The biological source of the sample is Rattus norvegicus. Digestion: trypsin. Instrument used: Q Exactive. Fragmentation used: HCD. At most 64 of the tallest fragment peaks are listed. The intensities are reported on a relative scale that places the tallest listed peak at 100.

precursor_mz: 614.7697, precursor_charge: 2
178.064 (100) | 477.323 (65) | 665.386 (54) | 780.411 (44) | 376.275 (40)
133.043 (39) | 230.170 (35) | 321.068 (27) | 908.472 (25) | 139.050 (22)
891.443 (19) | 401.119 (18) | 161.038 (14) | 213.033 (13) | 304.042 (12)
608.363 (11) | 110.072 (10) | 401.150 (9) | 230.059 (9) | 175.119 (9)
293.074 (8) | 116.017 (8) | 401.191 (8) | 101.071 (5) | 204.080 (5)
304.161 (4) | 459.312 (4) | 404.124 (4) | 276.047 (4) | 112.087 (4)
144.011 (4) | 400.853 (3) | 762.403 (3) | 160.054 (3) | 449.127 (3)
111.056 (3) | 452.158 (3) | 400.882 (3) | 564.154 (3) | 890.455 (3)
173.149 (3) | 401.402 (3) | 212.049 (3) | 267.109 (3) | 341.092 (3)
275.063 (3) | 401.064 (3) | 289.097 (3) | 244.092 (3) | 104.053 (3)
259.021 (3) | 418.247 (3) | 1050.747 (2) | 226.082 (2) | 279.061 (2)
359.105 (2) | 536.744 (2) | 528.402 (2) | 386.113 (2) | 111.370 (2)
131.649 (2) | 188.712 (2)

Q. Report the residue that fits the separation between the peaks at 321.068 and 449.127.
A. Peak-to-peak difference 128.059; matches glutamine (Q), residue mass 128.059.

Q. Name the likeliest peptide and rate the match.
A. C(+57.02)C(+57.02)QDGMTK(+229.16) (99%)

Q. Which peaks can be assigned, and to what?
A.
ion	m/z
y2	477.32
y4	665.39
y5	780.41
y1	376.28
a1	133.04
whole tag	230.17
b2	321.07
y6	908.47
y6-NH3	891.44
y3	608.36
a2	293.07
immonium Q	101.07
y2-H2O	459.31
internal-C(+57.02)QD	404.12
y5-H2O	762.40
b3	449.13
b4	564.15
y6-H2O	890.46
internal-C(+57.02)Q	289.10
internal-QD	244.09
immonium M	104.05

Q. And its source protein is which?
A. Complement C4 (C4, P08649), residues 700 to 707 (not unique: other genes encoding it, 2).

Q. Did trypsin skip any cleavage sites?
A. There are none.

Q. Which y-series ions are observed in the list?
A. y1, y2, y3, y4, y5 and y6.

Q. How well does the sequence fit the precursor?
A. Compared with the calculated m/z (614.7697), the error amounts to 0.0 ppm.